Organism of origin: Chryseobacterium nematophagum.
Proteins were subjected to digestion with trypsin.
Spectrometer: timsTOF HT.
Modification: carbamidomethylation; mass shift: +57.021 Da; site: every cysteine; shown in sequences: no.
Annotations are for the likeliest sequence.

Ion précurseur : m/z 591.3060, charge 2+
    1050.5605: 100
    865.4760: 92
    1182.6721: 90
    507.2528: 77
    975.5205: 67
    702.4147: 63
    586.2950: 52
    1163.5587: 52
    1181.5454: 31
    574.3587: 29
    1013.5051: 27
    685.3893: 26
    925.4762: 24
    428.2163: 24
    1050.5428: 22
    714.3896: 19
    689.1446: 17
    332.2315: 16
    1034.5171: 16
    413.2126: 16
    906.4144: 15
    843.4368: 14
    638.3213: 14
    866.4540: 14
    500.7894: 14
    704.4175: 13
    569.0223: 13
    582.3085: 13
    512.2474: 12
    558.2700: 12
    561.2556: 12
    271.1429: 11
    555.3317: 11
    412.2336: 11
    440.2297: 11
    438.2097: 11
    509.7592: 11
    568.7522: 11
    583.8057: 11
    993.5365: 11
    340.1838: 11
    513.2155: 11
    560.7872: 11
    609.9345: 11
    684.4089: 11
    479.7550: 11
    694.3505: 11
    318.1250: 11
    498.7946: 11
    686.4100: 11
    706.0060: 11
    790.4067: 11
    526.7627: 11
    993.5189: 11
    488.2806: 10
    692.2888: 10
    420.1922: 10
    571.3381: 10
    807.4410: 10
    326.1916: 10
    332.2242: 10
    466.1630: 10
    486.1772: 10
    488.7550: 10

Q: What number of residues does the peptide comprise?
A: 10 residues long.

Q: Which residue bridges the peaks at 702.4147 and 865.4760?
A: That is a gap of 163.0613, so it matches tyrosine (Y) (residue mass 163.0633).

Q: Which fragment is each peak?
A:
  332.2315 y3
  428.2163 internal QELG
  488.7550 y8-NH3(2+)
  574.3587 y5
  684.4089 y6-H2O
  685.3893 y6-NH3
  702.4147 y6
  865.4760 y7
  975.5205 y8-H2O
  993.5365 y8
  1050.5605 y9

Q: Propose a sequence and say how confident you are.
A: MGQYQELGKK (99%)

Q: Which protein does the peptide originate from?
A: Alpha/beta hydrolase (D1632_13305, A0A3M7L761), residues 285 to 294.

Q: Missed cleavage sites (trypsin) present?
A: Missed after K9; count 1.